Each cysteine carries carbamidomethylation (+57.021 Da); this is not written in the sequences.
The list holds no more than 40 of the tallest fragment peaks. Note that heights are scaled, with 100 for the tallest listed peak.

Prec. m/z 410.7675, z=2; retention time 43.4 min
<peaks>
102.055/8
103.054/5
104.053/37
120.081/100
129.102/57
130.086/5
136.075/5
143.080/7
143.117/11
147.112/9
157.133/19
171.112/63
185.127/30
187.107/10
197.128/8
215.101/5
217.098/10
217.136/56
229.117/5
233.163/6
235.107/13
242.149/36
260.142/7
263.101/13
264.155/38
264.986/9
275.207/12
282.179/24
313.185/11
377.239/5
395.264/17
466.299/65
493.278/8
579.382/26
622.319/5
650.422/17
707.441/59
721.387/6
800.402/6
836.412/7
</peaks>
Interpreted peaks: 185.127 -> y1 +R[Label:13C(6)15N(4)]; 282.179 -> y2 +P; 395.264 -> y3 +L; 466.299 -> y4 +A; 579.382 -> y5 +L; 650.422 -> y6 +A; 707.441 -> y7 +G; 171.112 -> b2 +LG; 242.149 -> b3 +A; 143.117 -> a2; 313.185 -> int GALA
Assignment: LGALALPR[Label:13C(6)15N(4)] (0.99)
Monoisotopic mass: 819.5206 Da | Backbone bonds with an ion: 7 of 7 | Measured neutral mass: 819.520 Da

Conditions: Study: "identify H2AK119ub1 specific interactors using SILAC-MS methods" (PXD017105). Material from Homo sapiens was analysed. Experimental condition: strain: HEK293T; material: nuclear extract pull-down; extract: mononucleosome pull-down, in-gel digest; bait: H2AK119ub1 mononucleosome and unmodified H2A mononucleosome mixed. Digest: trypsin. Which instrument and fragmentation? Q Exactive and HCD.